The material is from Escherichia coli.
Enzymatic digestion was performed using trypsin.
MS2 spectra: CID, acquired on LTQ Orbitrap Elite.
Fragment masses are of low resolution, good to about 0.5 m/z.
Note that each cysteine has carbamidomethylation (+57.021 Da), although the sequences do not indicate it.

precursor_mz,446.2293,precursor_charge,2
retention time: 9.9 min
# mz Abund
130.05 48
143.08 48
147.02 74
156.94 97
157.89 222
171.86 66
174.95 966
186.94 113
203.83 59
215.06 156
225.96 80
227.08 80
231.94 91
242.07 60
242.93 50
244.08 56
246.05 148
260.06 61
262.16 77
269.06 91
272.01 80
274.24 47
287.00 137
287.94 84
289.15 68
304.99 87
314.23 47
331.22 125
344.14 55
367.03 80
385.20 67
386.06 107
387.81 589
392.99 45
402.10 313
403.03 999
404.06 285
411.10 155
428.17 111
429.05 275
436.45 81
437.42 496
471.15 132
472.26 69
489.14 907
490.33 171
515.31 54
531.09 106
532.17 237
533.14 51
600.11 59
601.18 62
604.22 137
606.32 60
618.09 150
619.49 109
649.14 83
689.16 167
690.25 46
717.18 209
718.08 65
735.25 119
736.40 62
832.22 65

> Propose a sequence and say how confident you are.
1. RMDQSVR (0.99)

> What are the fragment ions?
156.94 is y1-18, 174.95 is y1, 260.06 is a2, 344.14 is y3-17, 386.06 is b3-17, 403.03 is b3, 404.06 is b3 iso1, 437.42 is precursor-18(2+), 471.15 is y4-18, 489.14 is y4, 490.33 is y4 iso1, 531.09 is b4, 600.11 is b5-18, 601.18 is b5-17, 604.22 is y5, 618.09 is b5, 717.18 is b6, 718.08 is b6 iso1, 735.25 is y6, 736.40 is y6 iso1

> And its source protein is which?
Chaperone protein HscA (hscA, P0A6Z2), residues 599 to 605.

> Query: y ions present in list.
y1, y4, y5 and y6.

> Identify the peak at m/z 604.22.
m/z 604.22 is assigned as y5, that is, the last 5 residues (DQSVR), charge 1+.